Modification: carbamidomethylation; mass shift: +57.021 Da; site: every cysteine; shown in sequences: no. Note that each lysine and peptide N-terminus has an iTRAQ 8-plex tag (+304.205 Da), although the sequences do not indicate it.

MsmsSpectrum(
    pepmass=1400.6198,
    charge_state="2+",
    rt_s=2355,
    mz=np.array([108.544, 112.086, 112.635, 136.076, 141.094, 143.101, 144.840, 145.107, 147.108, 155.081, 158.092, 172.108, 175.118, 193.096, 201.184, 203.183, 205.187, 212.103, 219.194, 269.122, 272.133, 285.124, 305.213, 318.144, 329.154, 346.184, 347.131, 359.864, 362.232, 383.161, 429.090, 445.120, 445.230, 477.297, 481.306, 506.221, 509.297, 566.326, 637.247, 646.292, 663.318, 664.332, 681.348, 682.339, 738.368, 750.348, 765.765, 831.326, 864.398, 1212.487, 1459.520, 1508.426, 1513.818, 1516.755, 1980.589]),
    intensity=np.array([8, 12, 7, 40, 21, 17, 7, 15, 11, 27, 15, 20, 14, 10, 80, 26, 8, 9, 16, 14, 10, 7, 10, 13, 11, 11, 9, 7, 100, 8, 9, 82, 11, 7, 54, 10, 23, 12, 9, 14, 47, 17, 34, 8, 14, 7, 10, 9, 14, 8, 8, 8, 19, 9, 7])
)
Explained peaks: 175.118 (y1 +R), 346.184 (y4 +GGG), 663.318 (y7 +PGY), 750.348 (y8 +S), 864.398 (y10 +GG), 362.232 (b1 +G), 509.297 (b2 +F), 566.326 (b3 +G), 681.348 (b4 +D), 738.368 (b5 +G), 158.092 (y1-NH3), 272.133 (y3-NH3), 329.154 (y4-NH3), 646.292 (y7-NH3), 481.306 (a2), 155.081 (int(GP)), 212.103 (int(GGP)), 269.122 (int(GGGP)), 318.144 (int(PGY)), 383.161 (int(PGGGN)), 112.086 (imm(R-NH3)), 136.076 (imm(Y)), 305.213 (cleaved tag), 664.332 (y7 13C)
Call: GFGDGYN[Deamidated]GYGGGPGGGNFGGSPGYGGGR, medium, 75%; else GFGDGYNGYGGGPGGGN[Deamidated]FGGSPGYGGGR, very low, 5%; else GFGDGYNGYGGGPGGGNFGGSPGYGGGR with an M+1 precursor, very low, 5%
Neutral mass: 2799.225 Da

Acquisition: Biological source: Rattus rattus. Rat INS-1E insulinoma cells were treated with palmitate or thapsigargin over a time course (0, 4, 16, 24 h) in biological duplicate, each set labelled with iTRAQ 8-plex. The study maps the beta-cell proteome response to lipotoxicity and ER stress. The sample: material: INS-1E insulinoma cells; strain: INS-1E. The digesting enzyme was trypsin. Run on LTQ Orbitrap Velos, fragmented with HCD.